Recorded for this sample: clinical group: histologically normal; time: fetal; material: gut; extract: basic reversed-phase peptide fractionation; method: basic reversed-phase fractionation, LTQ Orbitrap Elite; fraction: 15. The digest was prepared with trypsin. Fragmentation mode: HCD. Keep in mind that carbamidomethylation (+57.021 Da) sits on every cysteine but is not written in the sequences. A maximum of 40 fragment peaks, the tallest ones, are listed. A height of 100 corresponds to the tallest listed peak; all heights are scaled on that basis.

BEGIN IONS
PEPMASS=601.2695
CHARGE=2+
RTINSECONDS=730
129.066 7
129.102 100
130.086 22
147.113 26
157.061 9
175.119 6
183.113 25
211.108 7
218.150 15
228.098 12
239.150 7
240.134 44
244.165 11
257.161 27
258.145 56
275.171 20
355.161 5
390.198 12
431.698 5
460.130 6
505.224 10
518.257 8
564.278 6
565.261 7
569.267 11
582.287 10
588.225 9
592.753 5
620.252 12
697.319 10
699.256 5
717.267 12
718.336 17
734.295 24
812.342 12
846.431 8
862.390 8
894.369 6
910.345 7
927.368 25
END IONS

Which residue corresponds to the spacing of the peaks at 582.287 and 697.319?
A residue mass of 115.027, that of aspartate (D), matches the observed gap of 115.032.

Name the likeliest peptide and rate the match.
[-17.0265]-QVEKNDDDQK - 99%

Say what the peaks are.
129.102 (y1-H2O), 258.145 (y2-NH3), 257.161 (y2-H2O), 147.113 (y1), 927.368 (b8), 183.113 (a2), 734.295 (y6), 130.086 (y1-NH3), 275.171 (y2), 620.252 (y5), 812.342 (b7), 717.267 (y6-NH3), 390.198 (y3), 697.319 (b6), 505.224 (y4), 582.287 (b5), 862.390 (y7), 565.261 (b5-NH3), 211.108 (b2), 910.345 (b8-NH3), 460.130 (internal NDDD), 564.278 (b5-H2O), 592.753 (precursor-NH3++), 431.698 (y7++)

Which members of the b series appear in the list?
b2, b5, b6, b7 and b8.

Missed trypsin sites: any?
1 missed, following K4.